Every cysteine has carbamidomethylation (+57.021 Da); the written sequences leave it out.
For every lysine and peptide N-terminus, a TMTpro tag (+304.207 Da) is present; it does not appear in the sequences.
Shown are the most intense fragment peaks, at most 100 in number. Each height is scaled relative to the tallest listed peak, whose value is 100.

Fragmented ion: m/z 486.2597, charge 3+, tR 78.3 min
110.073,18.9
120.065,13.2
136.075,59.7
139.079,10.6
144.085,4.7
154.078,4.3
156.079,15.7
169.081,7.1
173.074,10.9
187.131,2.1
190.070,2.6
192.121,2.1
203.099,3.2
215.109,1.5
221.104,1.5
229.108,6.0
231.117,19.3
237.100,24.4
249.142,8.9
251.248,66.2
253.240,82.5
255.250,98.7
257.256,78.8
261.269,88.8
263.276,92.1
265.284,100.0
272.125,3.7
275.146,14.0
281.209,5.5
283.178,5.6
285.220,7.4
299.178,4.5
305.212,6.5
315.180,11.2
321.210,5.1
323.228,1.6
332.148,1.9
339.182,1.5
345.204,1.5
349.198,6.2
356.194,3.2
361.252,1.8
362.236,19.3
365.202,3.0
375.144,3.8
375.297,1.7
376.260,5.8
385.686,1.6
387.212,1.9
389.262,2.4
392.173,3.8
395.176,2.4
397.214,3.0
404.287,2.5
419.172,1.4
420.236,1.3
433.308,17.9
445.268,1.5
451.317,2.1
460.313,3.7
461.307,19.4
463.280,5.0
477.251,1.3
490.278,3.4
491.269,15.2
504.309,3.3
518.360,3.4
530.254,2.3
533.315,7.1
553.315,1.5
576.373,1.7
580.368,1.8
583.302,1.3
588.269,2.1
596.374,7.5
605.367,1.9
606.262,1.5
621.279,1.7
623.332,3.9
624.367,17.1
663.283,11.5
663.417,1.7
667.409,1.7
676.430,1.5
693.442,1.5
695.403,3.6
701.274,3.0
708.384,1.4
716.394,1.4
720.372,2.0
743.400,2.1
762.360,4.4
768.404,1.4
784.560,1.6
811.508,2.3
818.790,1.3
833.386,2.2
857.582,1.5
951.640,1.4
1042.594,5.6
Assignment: GVYAVGDVCGR (confidence 0.90)
Calculated monoisotopic mass: 1455.7465 Da
Explained intensity: 16%
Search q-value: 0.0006
Protein match: Glutathione reductase (Gsr, A0A3L7IJ87)
Protein positions: 345-355
Taxon: Cricetulus griseus
Observed mass: 1455.757 Da
Assignments: 136.08 is immonium Y, 305.21 is intact tag, 332.15 is y6++, 362.24 is b1, 375.14 is y3-NH3, 392.17 is y3, 433.31 is a2, 461.31 is b2, 596.37 is a3, 606.26 is y5, 624.37 is b3, 663.28 is y6, 667.41 is a4, 695.40 is b4, 762.36 is y7, 833.39 is y8

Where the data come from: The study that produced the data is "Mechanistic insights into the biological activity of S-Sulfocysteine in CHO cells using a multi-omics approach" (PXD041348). The origin of the sample is Cricetulus griseus. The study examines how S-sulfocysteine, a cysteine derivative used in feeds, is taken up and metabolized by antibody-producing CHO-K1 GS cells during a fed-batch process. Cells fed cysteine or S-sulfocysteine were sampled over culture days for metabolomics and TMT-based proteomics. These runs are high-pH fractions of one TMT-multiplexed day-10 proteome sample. Sample details: run type: fraction series; strain: CHO-K1 GS; material: cells; extract: tryptic peptides, high pH reversed-phase fraction; fraction: fraction 2. Digestion protease: trypsin. The spectra were recorded on timsTOF Pro.